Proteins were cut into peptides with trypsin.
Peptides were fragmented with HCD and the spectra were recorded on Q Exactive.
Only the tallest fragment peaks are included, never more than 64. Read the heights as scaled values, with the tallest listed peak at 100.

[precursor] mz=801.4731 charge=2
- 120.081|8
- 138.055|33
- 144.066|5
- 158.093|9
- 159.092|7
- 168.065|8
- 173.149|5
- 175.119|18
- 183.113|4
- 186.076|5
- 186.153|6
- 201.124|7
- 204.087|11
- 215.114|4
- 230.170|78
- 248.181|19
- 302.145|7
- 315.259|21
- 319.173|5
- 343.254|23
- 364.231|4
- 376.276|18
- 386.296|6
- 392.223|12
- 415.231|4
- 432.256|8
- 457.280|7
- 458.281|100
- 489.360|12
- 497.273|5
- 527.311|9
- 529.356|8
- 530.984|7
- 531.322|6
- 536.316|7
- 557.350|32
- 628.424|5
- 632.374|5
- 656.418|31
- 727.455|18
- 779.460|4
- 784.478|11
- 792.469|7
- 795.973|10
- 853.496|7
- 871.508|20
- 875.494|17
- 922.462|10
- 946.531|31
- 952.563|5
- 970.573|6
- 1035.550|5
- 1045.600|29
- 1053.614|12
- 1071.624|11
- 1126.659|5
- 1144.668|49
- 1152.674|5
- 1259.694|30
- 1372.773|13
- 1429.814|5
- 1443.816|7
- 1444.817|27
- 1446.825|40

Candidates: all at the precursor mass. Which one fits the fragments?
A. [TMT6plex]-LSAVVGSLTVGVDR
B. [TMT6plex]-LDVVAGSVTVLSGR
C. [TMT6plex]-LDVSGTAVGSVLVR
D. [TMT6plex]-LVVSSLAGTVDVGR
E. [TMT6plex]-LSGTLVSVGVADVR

The answer is B. Ion matches (b and y): 3 for A, 19 for B, 7 for C, 4 for D and 3 for E.

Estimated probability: 99%
What each peak is: 158.093 y1-NH3; 175.119 y1; 183.113 int(VT-H2O); 201.124 int(VT); 215.114 y2-NH3; 230.170 cleaved tag; 302.145 y3-NH3; 315.259 a1; 319.173 y3; 343.254 b1; 415.231 y4-NH3; 432.256 y4; 458.281 b2; 529.356 a3; 531.322 y5; 557.350 b3; 628.424 a4; 632.374 y6; 656.418 b4; 727.455 b5; 784.478 b6; 792.469 prec-H2O++; 853.496 b7-H2O; 871.508 b7; 875.494 y9; 946.531 y10; 952.563 b8-H2O; 970.573 b8; 1045.600 y11; 1053.614 b9-H2O; 1071.624 b9; 1126.659 y12-H2O; 1144.668 y12; 1152.674 b10-H2O; 1259.694 y13